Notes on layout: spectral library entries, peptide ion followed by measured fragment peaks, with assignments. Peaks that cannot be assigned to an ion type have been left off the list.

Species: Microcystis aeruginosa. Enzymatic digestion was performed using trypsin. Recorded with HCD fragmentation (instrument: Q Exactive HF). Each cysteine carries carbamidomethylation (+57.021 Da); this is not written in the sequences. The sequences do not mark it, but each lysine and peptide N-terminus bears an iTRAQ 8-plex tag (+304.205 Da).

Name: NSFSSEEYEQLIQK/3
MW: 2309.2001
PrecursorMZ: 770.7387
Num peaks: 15
101.071 162 immonium Q
102.055 284 immonium E
136.076 999 immonium Y
305.208 340 intact tag
419.252 201 b1
451.315 757 y1
506.284 124 b2
561.363 143 y2-H2O
562.347 374 y2-NH3
579.374 289 y2
653.352 128 b3
692.458 274 y3
740.384 143 b4
956.456 204 b6
1085.501 533 b7
Probability: 99%

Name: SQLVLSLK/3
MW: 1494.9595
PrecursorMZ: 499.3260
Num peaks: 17
101.071 74 immonium Q
173.128 228 internal LS-CO
201.123 66 internal LS
305.210 123 intact tag
392.242 154 b1
451.316 698 y1
492.304 90 a2
502.290 231 b2-H2O
520.301 999 b2
564.401 177 y2
605.390 208 a3
633.384 979 b3
651.431 283 y3
704.458 45 a4
732.453 346 b4
764.517 130 y4
914.563 75 b6-H2O
Probability: 99%

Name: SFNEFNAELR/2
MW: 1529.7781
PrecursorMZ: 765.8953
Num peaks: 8
158.092 270 y1-NH3
175.119 999 y1
288.203 994 y2
392.242 349 b1
602.333 253 y5
749.395 305 y6
782.395 308 b4
1139.545 254 y9
Probability: 99%

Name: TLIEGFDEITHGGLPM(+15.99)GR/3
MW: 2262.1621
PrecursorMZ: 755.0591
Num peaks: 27
102.055 183 immonium E
110.072 999 immonium H
175.119 213 y1
187.144 108 internal IT-CO
195.087 121 internal HG
215.139 167 internal IT
239.114 138 internal TH
245.076 130 internal DE
305.210 95 intact tag
388.711 194 y8-CH4SO(2+)
406.256 227 b1
412.231 252 y4-CH4SO
420.710 157 y8(2+)
476.227 129 y4
501.336 86 b2-H2O
519.341 310 b2
582.336 156 y6-CH4SO
632.425 291 b3
639.357 760 y7-CH4SO
703.355 251 y7
761.465 187 b4
776.415 353 y8-CH4SO
818.489 157 b5
840.412 86 y8
877.462 298 y9-CH4SO
1080.582 209 b7
1209.627 227 b8
Probability: 99%